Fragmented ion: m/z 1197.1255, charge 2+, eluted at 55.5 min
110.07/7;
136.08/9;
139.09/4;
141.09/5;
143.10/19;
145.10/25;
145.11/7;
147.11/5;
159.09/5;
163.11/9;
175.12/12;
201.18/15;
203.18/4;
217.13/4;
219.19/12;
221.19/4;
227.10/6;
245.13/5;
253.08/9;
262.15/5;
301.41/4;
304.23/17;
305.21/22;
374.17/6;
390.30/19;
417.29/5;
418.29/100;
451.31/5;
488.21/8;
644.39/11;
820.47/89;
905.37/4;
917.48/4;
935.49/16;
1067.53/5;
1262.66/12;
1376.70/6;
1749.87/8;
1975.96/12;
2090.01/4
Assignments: 175.12 (y1 +R), 262.15 (y2 +S), 820.47 (y8), 935.49 (y9 +N[+0.9840]), 1262.66 (y12 +PVM), 1376.70 (y13 +N), 1749.87 (y16 +PFE), 1975.96 (y18 +PE), 418.29 (b1 +[+304.2054]-L), 644.39 (b3 +PE), 245.13 (y2-NH3), 917.48 (y9-H2O), 390.30 (a1), 227.10 (int PE), 374.17 (int EPF), 488.21 (int PFEN)
Best match: [+304.2054]-LPEPFENPVMN[+0.9840]GGLFAISR [90%]
Elemental formula: C102[13C]7H169N26[15N]O31S; Calculated mass: 2392.2404 Da; Precursor mass error: -1.6 ppm; Explained intensity: 61%; From protein: N-acetyl galactosaminyl transferase 6 (C7M84_024589, A0A423U0K7); Neutral mass: 2392.236 Da

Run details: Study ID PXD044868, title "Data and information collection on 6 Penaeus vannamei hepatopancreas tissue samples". The sample was obtained from Penaeus vannamei. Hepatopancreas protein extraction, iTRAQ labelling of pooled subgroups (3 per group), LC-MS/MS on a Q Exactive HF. Conditions of this sample: material: hepatopancreas; treatment: white spot syndrome virus infection; time: 12 h post infection. Digestion of the proteins employed trypsin. Acquisition was done on Q Exactive HF.